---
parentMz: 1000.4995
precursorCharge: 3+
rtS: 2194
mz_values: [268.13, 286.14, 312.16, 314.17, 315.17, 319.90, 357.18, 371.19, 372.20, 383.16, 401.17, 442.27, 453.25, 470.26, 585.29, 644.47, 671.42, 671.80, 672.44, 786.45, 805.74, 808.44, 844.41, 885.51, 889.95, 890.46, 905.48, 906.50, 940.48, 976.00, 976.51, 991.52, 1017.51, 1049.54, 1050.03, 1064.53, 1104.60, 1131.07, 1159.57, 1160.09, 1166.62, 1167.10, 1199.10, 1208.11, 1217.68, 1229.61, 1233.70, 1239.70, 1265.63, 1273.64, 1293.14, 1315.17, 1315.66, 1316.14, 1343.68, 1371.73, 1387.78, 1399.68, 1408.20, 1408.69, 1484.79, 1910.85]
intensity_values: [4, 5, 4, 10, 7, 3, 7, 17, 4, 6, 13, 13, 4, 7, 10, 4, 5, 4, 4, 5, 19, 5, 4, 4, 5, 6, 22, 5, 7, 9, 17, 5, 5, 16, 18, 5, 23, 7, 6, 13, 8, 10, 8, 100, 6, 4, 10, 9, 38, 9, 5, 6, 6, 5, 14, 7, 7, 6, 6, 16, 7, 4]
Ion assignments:
268.13	internal EGV-H2O
286.14	internal EGV
312.16	internal VDP
314.17	b3
357.18	internal VDAA
371.19	b4
401.17	internal EGVD
442.27	a5
470.26	b5
585.29	b6
671.42	y7
786.45	y8
808.44	y16(2+)
885.51	y9
889.95	y17(2+)
890.46	y17(2+) 13C
940.48	y18(2+)
976.00	y19(2+)
976.51	y19(2+) 13C
1049.54	y20(2+)
1131.07	y21(2+)
1159.57	y22(2+)
1199.10	y23-H2O(2+)
1208.11	y23(2+)
1239.70	y12
1265.63	y24(2+)
1315.17	y25(2+)
1343.68	y26(2+)
1399.68	y27-NH3(2+)
1408.20	y27(2+)
1484.79	y15
Rank 1: AIEGVDPGYFATYMGTSPEKVDAALAGIR [0.99]
Chemical formula: C134H207N33O43S; Monoisotopic mass: 2998.4746 Da; Explained intensity: 60%; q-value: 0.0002; Protein: Peptidase, M16 (Pitrilysin) family (MXAN_1141, Q1DD72); Taxon: Myxococcus xanthus; Observed mass: 2998.477 Da; Cleavage: one end was not made by the enzyme

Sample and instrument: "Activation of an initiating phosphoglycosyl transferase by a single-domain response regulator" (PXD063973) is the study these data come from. Sample: Myxococcus xanthus DK 1622. Conditions of this sample: strain: DK1622 background; material: cells. The sample was digested using trypsin. MS instrument: Orbitrap Exploris 480 | fragmentation: HCD.